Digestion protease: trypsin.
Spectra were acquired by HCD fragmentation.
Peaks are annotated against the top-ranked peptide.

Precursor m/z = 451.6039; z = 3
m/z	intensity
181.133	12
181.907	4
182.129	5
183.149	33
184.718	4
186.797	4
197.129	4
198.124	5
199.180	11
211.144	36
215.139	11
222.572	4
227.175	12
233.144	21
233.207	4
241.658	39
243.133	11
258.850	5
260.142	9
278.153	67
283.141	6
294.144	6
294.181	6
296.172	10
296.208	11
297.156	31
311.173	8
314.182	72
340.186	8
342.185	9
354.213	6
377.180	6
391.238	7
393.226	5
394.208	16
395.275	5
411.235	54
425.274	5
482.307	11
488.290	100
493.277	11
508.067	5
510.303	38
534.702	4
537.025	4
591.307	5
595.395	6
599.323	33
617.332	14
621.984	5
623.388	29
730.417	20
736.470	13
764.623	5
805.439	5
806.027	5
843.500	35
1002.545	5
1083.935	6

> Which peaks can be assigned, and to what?
- 278.153: y2
- 391.238: y3
- 488.290: y4
- 617.332: y5
- 730.417: y6
- 843.500: y7
- 314.182: b3
- 411.235: b4
- 510.303: b5
- 623.388: b6
- 736.470: b7
- 260.142: y2-H2O
- 599.323: y5-H2O
- 182.129: b2-H2O
- 296.172: b3-H2O
- 297.156: b3-NH3
- 393.226: b4-H2O
- 394.208: b4-NH3
- 493.277: b5-NH3
- 482.307: a5
- 595.395: a6
- 183.149: internal PI-CO
- 197.129: internal PV
- 199.180: internal LL-CO
- 211.144: internal PI
- 215.139: internal LE-CO
- 227.175: internal LL
- 243.133: internal LE
- 283.141: internal ANP
- 311.173: internal NPV
- 340.186: internal LEP
- 342.185: internal PIM

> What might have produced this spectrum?
KANPVLLEPIMK - high, 99%

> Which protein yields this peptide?
Elongation factor G (fusA-1, Q8KAG9), residues 603 to 614.